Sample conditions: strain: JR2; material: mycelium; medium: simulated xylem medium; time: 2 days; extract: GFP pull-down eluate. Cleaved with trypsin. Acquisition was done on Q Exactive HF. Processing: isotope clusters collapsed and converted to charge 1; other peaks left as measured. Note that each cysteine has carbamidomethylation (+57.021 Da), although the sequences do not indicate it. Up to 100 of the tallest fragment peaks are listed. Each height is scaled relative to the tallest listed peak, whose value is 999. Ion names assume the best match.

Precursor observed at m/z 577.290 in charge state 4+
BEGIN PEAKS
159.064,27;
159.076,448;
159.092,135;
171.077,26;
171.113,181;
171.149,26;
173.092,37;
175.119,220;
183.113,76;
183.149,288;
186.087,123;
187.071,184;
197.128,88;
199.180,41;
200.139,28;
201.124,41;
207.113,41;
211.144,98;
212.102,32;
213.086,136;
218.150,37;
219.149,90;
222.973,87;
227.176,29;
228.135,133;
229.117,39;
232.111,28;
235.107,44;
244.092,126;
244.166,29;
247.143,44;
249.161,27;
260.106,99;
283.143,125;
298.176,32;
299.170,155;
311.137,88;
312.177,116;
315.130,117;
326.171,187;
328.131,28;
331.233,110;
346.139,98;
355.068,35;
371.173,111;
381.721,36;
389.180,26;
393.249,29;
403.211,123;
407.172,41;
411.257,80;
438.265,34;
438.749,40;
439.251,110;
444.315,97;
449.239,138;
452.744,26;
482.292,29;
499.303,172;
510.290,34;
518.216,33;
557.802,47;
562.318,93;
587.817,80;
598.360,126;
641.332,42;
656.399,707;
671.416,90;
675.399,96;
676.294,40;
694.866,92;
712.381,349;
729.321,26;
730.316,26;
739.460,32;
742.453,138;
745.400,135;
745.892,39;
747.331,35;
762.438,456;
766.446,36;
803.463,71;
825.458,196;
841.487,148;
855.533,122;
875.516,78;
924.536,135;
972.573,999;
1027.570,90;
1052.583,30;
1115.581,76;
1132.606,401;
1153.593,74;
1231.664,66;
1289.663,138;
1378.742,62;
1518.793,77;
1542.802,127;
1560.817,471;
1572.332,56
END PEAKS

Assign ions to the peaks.
mz,ion
175.12,y1
312.18,y2
449.24,y3
562.32,y4
675.40,y5
762.44,y6
381.72,y6(2+)
875.52,y7
438.27,y7(2+)
972.57,y8
1132.61,y9
1231.66,y10
1378.74,y11
745.40,y6-NH3
1115.58,y9-NH3
557.80,y9-H2O(2+)
346.14,b3-H2O
518.22,b5-H2O
676.29,b7-H2O
747.33,b8-H2O
298.18,internal PIS
371.17,internal CPI
407.17,internal FVC
411.26,internal PISL

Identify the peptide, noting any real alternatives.
#1 ESFATGTAYFVCPISLIHHR | firm